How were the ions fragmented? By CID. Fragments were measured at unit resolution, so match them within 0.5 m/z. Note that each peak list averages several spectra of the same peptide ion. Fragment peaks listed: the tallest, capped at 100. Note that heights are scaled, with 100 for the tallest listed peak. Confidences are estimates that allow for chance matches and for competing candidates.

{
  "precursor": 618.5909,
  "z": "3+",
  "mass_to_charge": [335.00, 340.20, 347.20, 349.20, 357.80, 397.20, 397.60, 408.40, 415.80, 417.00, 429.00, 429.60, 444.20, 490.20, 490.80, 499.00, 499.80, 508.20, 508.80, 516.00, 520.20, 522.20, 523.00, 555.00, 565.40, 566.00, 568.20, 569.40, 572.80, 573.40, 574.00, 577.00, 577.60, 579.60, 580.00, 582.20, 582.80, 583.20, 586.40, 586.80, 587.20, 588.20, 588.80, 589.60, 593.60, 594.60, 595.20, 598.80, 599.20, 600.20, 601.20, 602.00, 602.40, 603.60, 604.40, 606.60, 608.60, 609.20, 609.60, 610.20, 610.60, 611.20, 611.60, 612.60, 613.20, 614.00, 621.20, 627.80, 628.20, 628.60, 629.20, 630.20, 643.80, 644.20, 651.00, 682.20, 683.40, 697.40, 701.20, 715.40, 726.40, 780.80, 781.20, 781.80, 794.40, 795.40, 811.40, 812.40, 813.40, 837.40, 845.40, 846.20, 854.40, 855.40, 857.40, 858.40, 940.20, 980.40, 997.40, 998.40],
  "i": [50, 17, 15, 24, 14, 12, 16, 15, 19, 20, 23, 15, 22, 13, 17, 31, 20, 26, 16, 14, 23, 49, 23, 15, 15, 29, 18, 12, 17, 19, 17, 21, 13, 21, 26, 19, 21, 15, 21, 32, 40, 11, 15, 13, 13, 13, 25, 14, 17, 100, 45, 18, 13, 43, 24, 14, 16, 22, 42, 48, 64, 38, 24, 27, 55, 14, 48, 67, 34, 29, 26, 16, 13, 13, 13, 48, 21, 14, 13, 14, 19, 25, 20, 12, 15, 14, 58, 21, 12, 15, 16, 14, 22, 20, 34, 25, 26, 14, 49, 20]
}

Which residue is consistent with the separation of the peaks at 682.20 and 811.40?
The gap is 129.20, which matches glutamate (E), residue mass 129.04.

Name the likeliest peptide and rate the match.
LHEGYPC[Carbamidomethyl]GEENC[Carbamidomethyl]NFK (confidence 99%)

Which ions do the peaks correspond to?
568.20: y4
682.20: y5
811.40: y6
997.40: y8
499.00: y8²⁺
627.80: y10²⁺
600.20: b5
697.40: b6
857.40: b7
522.20: b9²⁺
587.20: b10²⁺
643.80: b11²⁺
780.80: b13²⁺
854.40: b14²⁺
601.20: b5 M+1
812.40: y6 M+1
998.40: y8 M+1

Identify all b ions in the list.
b5, b6, b7, b9, b10, b11, b13 and b14.